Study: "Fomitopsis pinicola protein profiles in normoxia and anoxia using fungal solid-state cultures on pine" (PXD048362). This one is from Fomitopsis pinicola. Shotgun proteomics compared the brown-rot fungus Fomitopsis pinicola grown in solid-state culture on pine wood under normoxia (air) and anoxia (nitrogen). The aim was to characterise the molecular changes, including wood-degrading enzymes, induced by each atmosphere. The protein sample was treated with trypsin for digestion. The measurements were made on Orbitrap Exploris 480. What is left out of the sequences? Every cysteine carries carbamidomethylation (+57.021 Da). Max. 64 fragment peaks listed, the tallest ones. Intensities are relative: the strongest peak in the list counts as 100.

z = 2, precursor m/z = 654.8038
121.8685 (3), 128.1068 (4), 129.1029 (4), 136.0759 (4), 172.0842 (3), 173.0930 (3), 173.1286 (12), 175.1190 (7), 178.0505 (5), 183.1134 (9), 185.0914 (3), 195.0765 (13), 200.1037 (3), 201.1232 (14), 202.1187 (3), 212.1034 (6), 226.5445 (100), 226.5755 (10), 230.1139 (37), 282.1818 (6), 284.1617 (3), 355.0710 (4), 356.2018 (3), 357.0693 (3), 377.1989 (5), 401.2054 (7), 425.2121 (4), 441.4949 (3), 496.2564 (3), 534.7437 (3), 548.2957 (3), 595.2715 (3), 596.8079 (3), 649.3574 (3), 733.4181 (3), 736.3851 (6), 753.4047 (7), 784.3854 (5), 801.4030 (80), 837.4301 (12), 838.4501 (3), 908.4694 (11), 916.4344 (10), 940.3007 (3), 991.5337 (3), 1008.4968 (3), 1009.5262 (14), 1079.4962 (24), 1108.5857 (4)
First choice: TQYDPNNVMAR
Estimated confidence: very strong
Could also be: none in contention
Monoisotopic mass: 1307.5928 Da
Intensity explained: 40%
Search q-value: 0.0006
Neutral mass: 1307.593 Da
Interpreted peaks:
121.8685 3 ?
128.1068 4 ?
129.1029 4 ?
136.0759 4 imm(Y)
172.0842 3 ?
173.0930 3 ?
173.1286 12 ?
175.1190 7 y1
178.0505 5 ?
183.1134 9 ?
185.0914 3 ?
195.0765 13 ?
200.1037 3 ?
201.1232 14 ?
202.1187 3 a2
212.1034 6 b2-18
226.5445 100 ?
226.5755 10 ?
230.1139 37 b2
282.1818 6 ?
284.1617 3 ?
355.0710 4 ?
356.2018 3 ?
357.0693 3 ?
377.1989 5 y3
401.2054 7 y7^2+
425.2121 4 internal PNNV
441.4949 3 ?
496.2564 3 ?
534.7437 3 ?
548.2957 3 ?
595.2715 3 y10-18^2+
596.8079 3 ?
649.3574 3 ?
733.4181 3 ?
736.3851 6 ?
753.4047 7 ?
784.3854 5 y7-17
801.4030 80 y7
837.4301 12 ?
838.4501 3 ?
908.4694 11 ?
916.4344 10 y8
940.3007 3 ?
991.5337 3 ?
1008.4968 3 ?
1009.5262 14 ?
1079.4962 24 y9
1108.5857 4 ?